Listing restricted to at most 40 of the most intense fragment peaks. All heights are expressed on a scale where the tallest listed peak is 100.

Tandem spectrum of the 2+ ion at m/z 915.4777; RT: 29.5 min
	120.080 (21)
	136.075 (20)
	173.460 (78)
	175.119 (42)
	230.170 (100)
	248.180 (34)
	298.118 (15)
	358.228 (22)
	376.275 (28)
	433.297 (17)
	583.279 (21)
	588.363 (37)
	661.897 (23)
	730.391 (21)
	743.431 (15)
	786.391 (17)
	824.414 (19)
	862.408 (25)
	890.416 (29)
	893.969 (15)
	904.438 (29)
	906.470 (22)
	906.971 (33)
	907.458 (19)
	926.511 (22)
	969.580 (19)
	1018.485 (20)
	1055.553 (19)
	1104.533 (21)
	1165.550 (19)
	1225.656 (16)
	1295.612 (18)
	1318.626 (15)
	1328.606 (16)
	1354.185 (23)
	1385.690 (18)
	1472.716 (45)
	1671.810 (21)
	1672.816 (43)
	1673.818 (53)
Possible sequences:
1) [TMT6plex]-QSC[Carbamidomethyl]AVENFYILTR, probability 99%
Modified residues: a TMT 6/10/11-plex tag on the N-terminus and carbamidomethylation on C3
Precursor error: +3.5 ppm
Backbone bonds with an ion: 9 of 12
Assignments: F immonium = 120.080, Y immonium = 136.075, y1 = 175.119, intact tag = 230.170, b1 = 358.228, b6 = 904.438, precursor-H2O^2+ = 906.470, precursor-NH3^2+ = 906.971, y7 = 926.511, b7 = 1018.485, y8 = 1055.553, b8 = 1165.550, y10 = 1225.656, b9 = 1328.606, y11 = 1385.690, y12 = 1472.716

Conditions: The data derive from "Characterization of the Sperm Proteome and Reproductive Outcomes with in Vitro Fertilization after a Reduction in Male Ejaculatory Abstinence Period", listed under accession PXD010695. Organism: Homo sapiens. Sample details: material: sperm from semen; clinical group: normal. The digestion used trypsin. The measurements used Orbitrap Fusion as the mass spectrometer and HCD for fragmentation.